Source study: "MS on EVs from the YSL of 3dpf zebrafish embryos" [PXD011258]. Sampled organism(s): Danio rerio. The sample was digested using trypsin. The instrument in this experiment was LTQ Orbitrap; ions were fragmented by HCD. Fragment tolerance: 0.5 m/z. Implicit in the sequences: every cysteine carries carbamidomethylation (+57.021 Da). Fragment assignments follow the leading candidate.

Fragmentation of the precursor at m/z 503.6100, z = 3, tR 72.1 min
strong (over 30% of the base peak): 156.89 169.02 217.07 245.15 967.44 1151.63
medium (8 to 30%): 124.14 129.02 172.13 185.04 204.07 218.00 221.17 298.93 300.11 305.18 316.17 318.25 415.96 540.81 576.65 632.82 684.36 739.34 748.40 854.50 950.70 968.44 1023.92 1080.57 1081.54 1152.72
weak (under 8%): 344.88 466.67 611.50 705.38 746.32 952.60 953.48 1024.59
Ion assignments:
ion	m/z
y2	204.07
y3	305.18
y6	739.34
y7	854.50
y8	967.44
y9	1080.57
y9²⁺	540.81
y10	1151.63
y10²⁺	576.65
y11²⁺	632.82
b2	245.15
y1-H2O	129.02
b9-NH3	1024.59
a2	217.07
y8 M+1	968.44
y9 M+1	1081.54
y10 M+1	1152.72
Peptide candidates:
1. IMIALLDRDYTGK, probability 0.99
Formula: C67H113N17O20S; Theoretical neutral mass: 1507.8069 Da; Matched intensity: 54%; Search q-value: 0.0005; From protein: Uncharacterized protein LOC449543 (gca, Q63ZW0); Position in protein: 84-96; Taxon: Danio rerio; Observed mass: 1507.808 Da